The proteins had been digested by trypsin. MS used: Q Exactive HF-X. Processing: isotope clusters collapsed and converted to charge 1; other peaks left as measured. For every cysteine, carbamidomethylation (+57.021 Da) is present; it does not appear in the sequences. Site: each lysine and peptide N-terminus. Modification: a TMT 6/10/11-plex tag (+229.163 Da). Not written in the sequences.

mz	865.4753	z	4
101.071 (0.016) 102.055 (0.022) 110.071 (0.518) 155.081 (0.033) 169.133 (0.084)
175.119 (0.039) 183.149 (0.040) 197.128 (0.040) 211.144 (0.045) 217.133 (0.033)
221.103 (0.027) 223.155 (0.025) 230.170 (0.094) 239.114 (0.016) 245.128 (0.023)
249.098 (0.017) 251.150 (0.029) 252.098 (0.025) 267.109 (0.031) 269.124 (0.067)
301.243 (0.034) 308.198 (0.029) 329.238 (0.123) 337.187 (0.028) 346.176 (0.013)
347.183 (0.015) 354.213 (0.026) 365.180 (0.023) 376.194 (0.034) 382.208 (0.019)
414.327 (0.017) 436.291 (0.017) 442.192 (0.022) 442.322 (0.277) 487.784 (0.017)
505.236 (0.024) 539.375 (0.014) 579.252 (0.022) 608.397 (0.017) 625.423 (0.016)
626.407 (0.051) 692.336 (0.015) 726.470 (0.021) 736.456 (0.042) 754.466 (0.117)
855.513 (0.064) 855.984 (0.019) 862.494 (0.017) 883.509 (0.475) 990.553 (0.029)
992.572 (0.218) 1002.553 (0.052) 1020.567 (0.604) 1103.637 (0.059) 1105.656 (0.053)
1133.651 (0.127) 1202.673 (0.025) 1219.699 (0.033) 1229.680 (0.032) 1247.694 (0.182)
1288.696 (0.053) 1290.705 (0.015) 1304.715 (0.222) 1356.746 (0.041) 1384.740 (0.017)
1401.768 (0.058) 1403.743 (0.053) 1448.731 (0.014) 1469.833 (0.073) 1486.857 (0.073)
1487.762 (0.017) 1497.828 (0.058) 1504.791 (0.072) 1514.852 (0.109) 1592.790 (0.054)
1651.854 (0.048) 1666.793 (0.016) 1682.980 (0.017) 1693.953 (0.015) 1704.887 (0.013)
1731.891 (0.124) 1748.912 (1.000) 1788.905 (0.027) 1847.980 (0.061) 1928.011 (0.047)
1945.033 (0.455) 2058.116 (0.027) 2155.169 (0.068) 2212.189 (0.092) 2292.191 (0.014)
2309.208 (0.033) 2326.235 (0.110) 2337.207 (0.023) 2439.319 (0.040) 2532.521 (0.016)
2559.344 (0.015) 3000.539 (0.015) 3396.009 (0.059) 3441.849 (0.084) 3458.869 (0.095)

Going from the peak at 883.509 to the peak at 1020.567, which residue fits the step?
The gap equals 137.058 and corresponds to histidine (H), which has a residue mass of 137.059.

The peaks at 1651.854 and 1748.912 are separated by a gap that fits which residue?
Observed 97.058, residue mass 97.053, matched to proline (P).

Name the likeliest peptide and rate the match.
1. VIPSQEHLNGPLPVPFTNGEIQKENSR (99%)

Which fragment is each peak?
101.07 immonium Q
102.06 immonium E
110.07 immonium H
155.08 int. GP
169.13 int. PV-CO
175.12 y1
183.15 int. IP-CO
197.13 int. PV
211.14 int. IP
217.13 int. PF-CO
223.16 int. HL-CO
230.17 whole tag
239.11 int. EH-CO
245.13 int. PF
249.10 int. EH-H2O
251.15 int. HL
267.11 int. EH
269.12 int. NGP
301.24 a1
308.20 int. PLP
329.24 b1
346.18 int. PFT
376.19 y3
382.21 int. LNGP
414.33 a2
442.19 int. PSQE
442.32 b2
505.24 y4
539.38 b3
579.25 int. PSQEH
608.40 b4-H2O
626.41 b4
692.34 int. PSQEHL
726.47 a5
736.46 b5-H2O
754.47 b5
855.51 a6
855.98 b14++
862.49 y5
883.51 b6
990.55 y6
992.57 a7
1002.55 b7-H2O
1020.57 b7
1103.64 y7
1105.66 a8
1133.65 b8
1219.70 a9
1229.68 b9-H2O
1247.69 b9
1288.70 y21++
1304.72 b10
1384.74 b11-NH3
1401.77 b11
1403.74 y10
1486.86 a12
1487.76 y11-NH3
1497.83 b12-NH3
1504.79 y11
1514.85 b12
1651.85 y12
1693.95 b14-NH3
1731.89 y13-NH3
1748.91 y13
1847.98 y14
1928.01 y15-NH3
1945.03 y15
2058.12 y16
2155.17 y17
2212.19 y18
2309.21 y19-NH3
2326.24 y19
2439.32 y20
2559.34 y21-NH3
3000.54 y25-NH3
3458.87 p